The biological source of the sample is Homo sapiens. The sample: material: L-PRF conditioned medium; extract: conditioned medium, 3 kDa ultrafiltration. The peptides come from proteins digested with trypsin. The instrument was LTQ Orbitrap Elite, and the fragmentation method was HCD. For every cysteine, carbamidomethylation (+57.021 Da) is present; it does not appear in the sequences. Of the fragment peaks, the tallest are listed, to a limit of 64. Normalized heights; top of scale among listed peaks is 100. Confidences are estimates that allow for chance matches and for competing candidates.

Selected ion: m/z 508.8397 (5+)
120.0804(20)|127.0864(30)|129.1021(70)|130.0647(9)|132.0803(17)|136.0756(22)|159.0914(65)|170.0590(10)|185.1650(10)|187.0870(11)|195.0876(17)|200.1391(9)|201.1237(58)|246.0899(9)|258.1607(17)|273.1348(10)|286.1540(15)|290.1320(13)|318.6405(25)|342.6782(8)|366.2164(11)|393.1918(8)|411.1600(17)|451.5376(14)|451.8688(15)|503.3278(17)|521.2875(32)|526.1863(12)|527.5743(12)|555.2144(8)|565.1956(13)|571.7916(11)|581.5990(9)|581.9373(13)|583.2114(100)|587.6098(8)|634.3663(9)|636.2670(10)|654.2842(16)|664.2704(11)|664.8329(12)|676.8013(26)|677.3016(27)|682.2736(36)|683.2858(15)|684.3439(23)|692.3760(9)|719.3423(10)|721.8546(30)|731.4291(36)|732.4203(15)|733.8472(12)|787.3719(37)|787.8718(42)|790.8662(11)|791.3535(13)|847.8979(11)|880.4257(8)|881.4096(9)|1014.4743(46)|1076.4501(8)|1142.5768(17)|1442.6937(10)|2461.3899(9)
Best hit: HGTDDGVVWMNWKGSWYSMRK 99%
Elemental formula: C114H162N32O31S2; Theoretical neutral mass: 2539.1525 Da; Mass error: +3.8 ppm; Cleavages seen: 13 of 20; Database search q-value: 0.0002
Peak labels: y(1)-H2O 129.1021, immonium Y 136.0756, immonium W 159.0914, b(2) 195.0876, internal MN 246.0899, internal VW-CO 258.1607, internal VW 286.1540, y(5)++ 342.6782, b(4) 411.1600, y(4) 521.2875, b(5) 526.1863, a(6) 555.2144, b(6)-H2O 565.1956, y(9)++ 571.7916, b(6) 583.2114, a(7) 654.2842, b(7)-H2O 664.2704, y(10)++ 664.8329, b(7) 682.2736, y(5) 684.3439, y(11)++ 721.8546, y(12)++ 787.3719, y(12)++ isotope 787.8718, y(13)++ 880.4257, y(8) 1014.4743, y(9) 1142.5768, y(11) 1442.6937